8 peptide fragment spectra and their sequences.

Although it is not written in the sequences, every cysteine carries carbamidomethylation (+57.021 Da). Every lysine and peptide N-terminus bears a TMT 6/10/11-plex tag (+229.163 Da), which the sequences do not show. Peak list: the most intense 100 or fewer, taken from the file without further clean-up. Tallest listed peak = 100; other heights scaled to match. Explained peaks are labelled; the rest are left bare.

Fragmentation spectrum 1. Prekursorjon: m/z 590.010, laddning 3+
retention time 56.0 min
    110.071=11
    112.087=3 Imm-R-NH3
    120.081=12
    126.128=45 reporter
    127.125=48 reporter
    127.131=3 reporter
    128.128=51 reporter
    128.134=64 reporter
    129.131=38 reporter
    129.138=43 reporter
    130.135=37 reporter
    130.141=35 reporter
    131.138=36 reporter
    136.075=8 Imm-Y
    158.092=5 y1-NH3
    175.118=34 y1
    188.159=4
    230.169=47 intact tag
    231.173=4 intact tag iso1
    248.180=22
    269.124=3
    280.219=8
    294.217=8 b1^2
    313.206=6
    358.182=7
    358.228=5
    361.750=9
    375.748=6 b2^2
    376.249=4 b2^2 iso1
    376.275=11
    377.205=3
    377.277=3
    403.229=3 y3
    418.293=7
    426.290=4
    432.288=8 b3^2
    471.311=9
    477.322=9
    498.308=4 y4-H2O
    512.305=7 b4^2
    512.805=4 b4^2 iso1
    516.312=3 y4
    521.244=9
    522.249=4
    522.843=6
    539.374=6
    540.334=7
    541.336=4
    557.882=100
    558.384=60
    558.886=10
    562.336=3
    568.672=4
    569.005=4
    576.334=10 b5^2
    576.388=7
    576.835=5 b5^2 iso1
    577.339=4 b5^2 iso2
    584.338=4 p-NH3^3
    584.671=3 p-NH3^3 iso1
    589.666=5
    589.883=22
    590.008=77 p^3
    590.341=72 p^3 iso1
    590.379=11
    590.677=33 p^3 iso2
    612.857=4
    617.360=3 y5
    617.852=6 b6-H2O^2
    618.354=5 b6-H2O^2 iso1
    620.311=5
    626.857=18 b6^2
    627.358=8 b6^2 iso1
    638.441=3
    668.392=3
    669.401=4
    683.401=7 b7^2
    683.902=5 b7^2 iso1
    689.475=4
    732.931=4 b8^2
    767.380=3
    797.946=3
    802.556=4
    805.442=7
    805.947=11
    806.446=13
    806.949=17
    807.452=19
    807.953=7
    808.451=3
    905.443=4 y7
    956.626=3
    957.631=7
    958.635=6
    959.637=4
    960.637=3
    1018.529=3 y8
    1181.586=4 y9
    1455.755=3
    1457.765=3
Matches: {"KYLCQTLVER": "very strong, 99%"}
Mods: only the fixed ones; Formula: C73[13C]8H136N18[15N]2O21S; Cleavages seen: 9 of 9; Precursor neutral mass: 1767.008 Da

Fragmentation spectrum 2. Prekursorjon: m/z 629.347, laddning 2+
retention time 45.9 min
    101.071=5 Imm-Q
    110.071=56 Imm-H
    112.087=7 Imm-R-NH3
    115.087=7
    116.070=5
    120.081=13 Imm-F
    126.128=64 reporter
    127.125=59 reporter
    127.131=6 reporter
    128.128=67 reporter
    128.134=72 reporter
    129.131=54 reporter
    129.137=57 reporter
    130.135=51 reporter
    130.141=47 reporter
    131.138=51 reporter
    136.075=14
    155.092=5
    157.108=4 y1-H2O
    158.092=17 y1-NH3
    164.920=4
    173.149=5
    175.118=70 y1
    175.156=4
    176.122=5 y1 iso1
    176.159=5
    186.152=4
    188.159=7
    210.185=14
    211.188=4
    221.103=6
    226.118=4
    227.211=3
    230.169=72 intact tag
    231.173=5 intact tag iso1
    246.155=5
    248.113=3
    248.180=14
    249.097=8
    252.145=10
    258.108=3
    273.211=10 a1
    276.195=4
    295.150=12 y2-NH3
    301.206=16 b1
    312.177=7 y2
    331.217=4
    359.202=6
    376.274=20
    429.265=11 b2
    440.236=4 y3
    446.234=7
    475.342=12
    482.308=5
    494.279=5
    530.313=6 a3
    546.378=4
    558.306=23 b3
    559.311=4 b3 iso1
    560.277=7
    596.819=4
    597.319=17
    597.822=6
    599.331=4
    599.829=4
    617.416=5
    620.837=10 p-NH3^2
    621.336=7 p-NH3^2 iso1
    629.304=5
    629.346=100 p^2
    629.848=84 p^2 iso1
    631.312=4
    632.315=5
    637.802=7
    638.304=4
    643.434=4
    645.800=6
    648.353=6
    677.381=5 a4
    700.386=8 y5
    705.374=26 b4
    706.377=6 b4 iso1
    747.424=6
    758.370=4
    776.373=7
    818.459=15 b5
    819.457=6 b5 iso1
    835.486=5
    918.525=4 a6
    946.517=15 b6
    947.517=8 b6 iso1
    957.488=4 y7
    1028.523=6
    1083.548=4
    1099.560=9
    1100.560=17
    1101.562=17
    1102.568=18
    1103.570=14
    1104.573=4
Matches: {"AQEFLQHR": "very strong, 99%"}
Mods: only the fixed ones; Formula: C53[13C]4H89N16[15N]O15; Cleavages seen: 7 of 7; Precursor neutral mass: 1256.679 Da

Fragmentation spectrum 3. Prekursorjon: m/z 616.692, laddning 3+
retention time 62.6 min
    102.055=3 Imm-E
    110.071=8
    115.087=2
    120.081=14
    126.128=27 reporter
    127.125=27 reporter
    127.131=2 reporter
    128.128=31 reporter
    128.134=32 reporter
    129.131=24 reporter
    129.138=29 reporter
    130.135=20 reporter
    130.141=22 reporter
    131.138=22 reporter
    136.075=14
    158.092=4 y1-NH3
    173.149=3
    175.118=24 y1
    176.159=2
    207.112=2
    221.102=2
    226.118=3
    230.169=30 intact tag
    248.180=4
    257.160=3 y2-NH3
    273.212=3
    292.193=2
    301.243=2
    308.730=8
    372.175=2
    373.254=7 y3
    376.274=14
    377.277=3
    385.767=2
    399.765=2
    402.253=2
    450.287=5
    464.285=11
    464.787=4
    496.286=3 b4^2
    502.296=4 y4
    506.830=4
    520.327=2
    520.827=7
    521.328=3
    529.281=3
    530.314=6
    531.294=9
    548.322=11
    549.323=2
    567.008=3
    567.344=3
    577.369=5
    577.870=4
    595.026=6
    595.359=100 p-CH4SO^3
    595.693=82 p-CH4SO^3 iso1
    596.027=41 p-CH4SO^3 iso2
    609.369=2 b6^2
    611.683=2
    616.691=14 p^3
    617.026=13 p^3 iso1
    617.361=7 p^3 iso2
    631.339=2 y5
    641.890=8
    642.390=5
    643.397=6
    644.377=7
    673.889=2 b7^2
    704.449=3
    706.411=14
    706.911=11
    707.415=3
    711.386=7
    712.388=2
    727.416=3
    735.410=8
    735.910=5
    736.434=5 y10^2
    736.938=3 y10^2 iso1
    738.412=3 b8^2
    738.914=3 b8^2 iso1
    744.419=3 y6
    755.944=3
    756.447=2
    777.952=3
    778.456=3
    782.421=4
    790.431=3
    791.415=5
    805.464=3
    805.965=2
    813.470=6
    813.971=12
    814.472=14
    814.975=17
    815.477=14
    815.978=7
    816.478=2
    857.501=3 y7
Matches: {"M(+15.99)KQEILEEVVR": "strong, 90%"}
Mods: oxidation on M1; Formula: C75[13C]8H144N18[15N]2O24S; Cleavages seen: 7 of 10; Precursor neutral mass: 1847.054 Da

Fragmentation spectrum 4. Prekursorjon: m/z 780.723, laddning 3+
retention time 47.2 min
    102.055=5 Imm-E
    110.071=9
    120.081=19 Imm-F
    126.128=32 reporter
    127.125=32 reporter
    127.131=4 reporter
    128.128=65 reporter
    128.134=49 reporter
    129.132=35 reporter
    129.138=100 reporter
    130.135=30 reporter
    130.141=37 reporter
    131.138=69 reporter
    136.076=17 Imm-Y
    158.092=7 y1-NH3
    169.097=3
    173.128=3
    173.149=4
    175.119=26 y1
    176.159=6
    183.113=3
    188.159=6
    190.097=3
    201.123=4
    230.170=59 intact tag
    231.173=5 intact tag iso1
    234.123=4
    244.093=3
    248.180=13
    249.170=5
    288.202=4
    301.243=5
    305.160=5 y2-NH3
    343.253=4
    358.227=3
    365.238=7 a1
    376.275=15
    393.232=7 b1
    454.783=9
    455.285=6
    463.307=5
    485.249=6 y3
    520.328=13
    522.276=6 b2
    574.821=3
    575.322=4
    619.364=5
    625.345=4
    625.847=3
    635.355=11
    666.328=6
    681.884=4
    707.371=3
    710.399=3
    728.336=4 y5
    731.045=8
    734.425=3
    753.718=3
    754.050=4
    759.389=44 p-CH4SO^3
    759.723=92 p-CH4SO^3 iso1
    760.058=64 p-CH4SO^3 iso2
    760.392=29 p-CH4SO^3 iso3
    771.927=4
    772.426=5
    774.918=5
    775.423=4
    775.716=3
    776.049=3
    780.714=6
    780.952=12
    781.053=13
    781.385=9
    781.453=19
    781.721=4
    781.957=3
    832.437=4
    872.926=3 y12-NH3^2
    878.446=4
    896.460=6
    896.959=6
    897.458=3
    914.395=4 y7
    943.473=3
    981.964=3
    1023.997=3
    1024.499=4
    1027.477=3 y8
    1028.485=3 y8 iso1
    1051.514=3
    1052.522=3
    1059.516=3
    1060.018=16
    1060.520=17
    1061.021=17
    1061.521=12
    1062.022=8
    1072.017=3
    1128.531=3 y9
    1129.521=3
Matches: {"YEGKM(+15.99)ETLGENEYFR": "very strong, 99%"}
Mods: oxidation on M5; Formula: C98[13C]8H160N22[15N]2O33S; Cleavages seen: 8 of 14; Precursor neutral mass: 2339.147 Da

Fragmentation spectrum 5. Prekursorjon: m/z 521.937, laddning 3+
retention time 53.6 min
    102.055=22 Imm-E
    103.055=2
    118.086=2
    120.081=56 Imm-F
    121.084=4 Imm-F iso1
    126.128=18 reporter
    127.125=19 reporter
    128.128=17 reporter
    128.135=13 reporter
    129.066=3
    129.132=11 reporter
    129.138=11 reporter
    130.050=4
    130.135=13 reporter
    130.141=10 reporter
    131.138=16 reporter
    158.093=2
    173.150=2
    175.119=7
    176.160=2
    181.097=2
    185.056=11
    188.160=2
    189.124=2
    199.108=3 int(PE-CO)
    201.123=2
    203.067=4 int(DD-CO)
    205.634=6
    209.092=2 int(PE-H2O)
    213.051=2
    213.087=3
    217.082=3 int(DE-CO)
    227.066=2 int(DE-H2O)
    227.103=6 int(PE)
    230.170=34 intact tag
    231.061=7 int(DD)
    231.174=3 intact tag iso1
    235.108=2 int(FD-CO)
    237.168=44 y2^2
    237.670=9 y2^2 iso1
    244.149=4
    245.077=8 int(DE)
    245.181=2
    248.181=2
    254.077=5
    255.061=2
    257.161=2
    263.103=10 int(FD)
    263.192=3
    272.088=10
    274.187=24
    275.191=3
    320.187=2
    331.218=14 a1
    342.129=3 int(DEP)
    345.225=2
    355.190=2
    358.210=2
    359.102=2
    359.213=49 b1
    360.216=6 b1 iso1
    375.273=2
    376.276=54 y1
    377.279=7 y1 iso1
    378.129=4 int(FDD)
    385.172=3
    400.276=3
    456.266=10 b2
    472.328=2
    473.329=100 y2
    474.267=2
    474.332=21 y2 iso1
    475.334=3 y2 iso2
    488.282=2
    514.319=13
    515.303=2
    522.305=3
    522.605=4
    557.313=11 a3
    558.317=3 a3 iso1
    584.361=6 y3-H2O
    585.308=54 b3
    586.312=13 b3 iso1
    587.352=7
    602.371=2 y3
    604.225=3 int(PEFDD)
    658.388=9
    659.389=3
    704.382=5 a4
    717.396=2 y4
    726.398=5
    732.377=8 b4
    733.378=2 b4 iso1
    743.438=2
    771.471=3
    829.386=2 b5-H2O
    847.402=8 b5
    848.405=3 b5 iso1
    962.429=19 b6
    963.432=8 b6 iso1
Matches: {"EPEFDDEPK": "very strong, 99%"}
Mods: only the fixed ones; Formula: C64[13C]8H108N12[15N]2O24; Cleavages seen: 8 of 8; Precursor neutral mass: 1562.789 Da

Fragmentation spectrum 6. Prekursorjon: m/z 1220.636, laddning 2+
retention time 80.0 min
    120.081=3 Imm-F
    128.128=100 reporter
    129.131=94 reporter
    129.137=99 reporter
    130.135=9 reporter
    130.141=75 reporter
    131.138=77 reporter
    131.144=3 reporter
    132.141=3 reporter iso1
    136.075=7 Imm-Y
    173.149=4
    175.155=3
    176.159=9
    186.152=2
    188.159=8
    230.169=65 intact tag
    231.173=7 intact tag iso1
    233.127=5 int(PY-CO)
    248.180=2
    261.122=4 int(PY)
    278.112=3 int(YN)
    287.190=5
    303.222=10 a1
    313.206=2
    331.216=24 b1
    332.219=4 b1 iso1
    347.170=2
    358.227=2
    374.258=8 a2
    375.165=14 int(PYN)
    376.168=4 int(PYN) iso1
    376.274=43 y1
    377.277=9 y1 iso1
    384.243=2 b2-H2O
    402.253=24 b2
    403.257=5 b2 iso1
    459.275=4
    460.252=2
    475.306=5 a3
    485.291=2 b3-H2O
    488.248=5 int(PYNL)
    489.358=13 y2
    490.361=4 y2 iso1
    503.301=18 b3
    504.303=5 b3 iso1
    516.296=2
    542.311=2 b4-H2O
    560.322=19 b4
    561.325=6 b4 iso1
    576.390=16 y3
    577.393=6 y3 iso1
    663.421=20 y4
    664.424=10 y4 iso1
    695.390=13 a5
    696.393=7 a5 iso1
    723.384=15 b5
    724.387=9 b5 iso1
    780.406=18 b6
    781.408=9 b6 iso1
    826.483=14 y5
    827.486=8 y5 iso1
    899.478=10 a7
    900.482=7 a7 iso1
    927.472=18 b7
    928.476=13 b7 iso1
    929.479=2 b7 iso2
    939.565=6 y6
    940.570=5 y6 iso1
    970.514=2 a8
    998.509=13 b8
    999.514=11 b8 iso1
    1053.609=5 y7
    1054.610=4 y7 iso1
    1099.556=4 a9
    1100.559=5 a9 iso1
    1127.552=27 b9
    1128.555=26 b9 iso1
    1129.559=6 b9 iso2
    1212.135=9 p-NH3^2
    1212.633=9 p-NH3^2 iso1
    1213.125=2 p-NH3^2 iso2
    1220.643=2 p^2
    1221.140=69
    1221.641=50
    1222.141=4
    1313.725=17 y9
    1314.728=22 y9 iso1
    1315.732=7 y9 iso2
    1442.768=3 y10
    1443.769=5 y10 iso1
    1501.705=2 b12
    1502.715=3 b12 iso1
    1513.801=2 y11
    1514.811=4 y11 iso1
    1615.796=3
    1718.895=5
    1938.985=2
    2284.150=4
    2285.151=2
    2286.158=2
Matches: {"TATGYGFAEPYNLYSSLK": "very strong, 99%"}
Mods: only the fixed ones; Formula: C108[13C]8H172N22[15N]2O33; Cleavages seen: 16 of 17; Precursor neutral mass: 2439.257 Da

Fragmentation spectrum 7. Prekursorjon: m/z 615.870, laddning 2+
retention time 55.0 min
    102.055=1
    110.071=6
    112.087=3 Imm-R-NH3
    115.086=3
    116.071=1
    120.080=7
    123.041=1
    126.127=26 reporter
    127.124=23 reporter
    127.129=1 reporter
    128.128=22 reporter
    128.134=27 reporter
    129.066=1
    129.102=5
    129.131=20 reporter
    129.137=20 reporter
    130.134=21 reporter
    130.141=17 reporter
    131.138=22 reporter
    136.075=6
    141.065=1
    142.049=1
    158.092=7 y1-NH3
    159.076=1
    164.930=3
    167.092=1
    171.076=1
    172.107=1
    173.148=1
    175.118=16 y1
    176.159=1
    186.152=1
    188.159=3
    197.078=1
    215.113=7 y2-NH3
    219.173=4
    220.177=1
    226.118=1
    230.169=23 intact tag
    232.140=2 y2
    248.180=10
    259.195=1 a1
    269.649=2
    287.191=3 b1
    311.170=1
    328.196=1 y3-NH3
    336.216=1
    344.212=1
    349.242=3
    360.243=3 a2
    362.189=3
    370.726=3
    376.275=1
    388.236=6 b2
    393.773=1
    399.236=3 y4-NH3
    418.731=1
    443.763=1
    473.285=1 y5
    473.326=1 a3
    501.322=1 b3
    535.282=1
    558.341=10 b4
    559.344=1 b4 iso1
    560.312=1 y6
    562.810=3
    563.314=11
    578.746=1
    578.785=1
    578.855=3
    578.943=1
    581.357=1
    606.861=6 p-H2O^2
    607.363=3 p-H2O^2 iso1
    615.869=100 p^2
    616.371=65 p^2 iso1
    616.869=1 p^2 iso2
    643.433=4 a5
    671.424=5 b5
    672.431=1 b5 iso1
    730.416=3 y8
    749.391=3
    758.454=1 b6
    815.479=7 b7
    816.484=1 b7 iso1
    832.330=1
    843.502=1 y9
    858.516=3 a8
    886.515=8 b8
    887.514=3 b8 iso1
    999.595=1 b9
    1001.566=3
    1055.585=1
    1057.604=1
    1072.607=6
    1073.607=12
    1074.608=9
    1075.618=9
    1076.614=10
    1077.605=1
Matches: {"GTLGLSGALGR": "very strong, 99%"}
Mods: only the fixed ones; Formula: C50[13C]4H96N15[15N]O16; Cleavages seen: 10 of 10; Precursor neutral mass: 1229.725 Da

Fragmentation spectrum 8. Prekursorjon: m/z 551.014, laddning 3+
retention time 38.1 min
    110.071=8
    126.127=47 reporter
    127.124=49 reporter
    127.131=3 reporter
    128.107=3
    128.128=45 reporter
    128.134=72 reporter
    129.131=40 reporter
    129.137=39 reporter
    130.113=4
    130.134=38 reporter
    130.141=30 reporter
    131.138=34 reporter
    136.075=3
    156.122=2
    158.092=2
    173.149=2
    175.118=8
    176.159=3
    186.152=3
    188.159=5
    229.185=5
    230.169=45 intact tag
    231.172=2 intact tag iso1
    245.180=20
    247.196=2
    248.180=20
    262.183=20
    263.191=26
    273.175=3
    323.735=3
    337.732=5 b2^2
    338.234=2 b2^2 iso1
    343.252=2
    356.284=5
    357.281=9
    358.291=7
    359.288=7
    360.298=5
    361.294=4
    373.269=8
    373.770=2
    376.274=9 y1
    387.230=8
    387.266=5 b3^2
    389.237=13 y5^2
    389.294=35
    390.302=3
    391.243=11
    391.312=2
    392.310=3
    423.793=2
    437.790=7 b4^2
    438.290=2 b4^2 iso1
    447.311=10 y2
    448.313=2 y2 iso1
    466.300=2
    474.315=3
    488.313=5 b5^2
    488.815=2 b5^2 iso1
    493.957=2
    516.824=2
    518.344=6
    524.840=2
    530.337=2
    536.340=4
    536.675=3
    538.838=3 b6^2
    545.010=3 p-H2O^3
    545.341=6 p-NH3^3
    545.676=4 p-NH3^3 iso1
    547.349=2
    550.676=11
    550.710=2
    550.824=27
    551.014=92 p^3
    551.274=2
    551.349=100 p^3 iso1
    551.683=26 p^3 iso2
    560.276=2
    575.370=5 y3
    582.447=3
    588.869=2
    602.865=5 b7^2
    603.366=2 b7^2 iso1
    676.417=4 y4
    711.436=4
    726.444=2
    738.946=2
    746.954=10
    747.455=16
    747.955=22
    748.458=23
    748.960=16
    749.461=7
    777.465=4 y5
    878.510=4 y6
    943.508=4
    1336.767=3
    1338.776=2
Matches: {"SKVTTTQAK": "very strong, 99%"}
Mods: only the fixed ones; Formula: C64[13C]12H134N15[15N]3O21; Cleavages seen: 7 of 8; Precursor neutral mass: 1650.020 Da

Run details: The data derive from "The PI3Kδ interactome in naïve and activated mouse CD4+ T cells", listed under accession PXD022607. Biological source: Mus musculus. The sample: material: CD4+ T cell blasts; extract: streptavidin affinity purification; mixed: p110δ-AviTag vs control pull-down, unstimulated vs TCR-stimulated. Digestion was done with trypsin. Peptides were fragmented with HCD and the spectra were recorded on Q Exactive Plus.